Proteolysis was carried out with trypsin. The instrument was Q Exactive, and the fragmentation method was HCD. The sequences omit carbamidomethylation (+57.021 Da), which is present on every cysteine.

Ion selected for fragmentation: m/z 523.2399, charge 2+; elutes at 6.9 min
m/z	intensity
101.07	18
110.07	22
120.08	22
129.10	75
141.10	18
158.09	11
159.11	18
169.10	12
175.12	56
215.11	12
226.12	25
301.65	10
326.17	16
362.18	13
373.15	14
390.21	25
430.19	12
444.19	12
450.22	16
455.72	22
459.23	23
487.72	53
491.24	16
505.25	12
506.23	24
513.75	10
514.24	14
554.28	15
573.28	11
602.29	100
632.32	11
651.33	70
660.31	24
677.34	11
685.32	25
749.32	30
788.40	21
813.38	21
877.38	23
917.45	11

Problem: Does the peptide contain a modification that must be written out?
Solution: Yes, it is modified: oxidation on M4.

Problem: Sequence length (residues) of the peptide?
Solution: Length: 9 residues.

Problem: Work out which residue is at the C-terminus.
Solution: R (arginine).

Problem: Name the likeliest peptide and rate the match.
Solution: APQM[+15.9949]PDSQR
Match confidence: 0.99

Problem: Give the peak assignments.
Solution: 101.07 Q immonium; 141.10 a2; 158.09 y1-NH3; 169.10 b2; 175.12 y1; 301.65 y5++; 373.15 int(PQM[+15.9949]); 390.21 y3; 430.19 y7-H2O++; 444.19 b4; 455.72 y8-CH4SO++; 487.72 y8++; 491.24 precursor-CH4SO++; 602.29 y5; 685.32 y6-CH4SO; 749.32 y6; 813.38 y7-CH4SO; 877.38 y7